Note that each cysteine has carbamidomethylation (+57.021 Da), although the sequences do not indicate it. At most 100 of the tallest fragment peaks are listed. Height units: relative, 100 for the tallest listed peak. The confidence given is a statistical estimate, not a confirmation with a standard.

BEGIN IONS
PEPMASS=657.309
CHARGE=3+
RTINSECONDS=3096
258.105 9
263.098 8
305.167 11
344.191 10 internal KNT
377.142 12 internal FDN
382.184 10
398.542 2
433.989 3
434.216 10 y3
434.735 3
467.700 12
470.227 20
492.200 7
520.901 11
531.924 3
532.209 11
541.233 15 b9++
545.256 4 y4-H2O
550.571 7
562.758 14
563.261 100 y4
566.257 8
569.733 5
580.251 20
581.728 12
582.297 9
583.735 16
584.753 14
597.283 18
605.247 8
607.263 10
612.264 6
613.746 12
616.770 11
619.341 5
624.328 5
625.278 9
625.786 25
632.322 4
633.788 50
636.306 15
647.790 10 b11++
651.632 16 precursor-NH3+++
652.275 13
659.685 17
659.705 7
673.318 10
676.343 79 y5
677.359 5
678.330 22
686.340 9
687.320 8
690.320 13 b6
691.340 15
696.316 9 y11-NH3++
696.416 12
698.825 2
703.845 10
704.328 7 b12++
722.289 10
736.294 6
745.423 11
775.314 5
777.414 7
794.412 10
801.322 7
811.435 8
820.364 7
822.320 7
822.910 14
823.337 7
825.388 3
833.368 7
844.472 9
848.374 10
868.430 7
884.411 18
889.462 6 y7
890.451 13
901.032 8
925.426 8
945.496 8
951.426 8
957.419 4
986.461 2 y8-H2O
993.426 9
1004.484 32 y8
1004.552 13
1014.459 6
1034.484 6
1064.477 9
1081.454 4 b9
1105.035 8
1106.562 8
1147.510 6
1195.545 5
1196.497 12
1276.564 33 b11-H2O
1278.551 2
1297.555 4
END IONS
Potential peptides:
#1 MKNTSQEFDNVIEVCR (confidence 90%)
Molecular formula: C81H132N24O29S2; Monoisotopic mass: 1968.9033 Da; Bond coverage: 6 of 15; Protein: Nucleotide modification associated domain-containing protein (SAMN05444388_10478, A0A1M5M7V0); Protein positions: 1-16; Organism: Flavobacterium johnsoniae; Neutral mass: 1968.905 Da

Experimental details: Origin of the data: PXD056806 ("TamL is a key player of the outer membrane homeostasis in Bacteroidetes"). Sample from Flavobacterium johnsoniae. Proteins were proteolysed with trypsin. The data come from timsTOF Pro.